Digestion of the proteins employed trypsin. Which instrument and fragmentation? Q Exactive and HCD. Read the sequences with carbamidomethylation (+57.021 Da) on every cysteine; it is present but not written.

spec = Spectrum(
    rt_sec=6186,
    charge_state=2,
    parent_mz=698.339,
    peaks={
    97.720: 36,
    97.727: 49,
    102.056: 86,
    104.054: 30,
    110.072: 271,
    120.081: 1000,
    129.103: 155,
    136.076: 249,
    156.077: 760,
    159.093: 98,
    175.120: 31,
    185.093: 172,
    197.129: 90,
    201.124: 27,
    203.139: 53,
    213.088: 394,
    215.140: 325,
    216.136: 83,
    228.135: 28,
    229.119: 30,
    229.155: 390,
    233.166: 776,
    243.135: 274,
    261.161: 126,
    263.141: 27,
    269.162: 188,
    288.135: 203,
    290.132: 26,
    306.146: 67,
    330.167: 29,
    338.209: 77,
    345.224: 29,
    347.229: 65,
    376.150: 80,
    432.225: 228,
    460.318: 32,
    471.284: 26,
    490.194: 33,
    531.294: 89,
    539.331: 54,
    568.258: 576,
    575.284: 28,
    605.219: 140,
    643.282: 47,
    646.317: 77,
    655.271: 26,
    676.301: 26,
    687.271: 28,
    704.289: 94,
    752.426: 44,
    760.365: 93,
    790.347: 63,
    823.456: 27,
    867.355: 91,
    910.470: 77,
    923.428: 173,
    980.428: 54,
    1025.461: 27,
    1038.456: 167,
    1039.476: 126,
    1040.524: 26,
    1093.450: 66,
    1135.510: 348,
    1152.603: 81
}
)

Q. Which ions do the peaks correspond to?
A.
m/z 110.07: imm(H)
m/z 120.08: imm(F)
m/z 136.08: imm(Y)
m/z 156.08: y1
m/z 185.09: internal PD-CO
m/z 213.09: internal PD
m/z 233.17: a2
m/z 261.16: b2
m/z 263.14: internal VY
m/z 269.16: y2
m/z 376.15: internal PDY
m/z 432.23: y3
m/z 490.19: internal PDYN
m/z 531.29: y4
m/z 568.26: y9++
m/z 605.22: internal PDYND
m/z 646.32: y5
m/z 704.29: internal PDYNDV
m/z 760.37: y6
m/z 923.43: y7
m/z 1038.46: y8
m/z 1135.51: y9

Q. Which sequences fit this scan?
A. FLPDYNDVYLH - near certain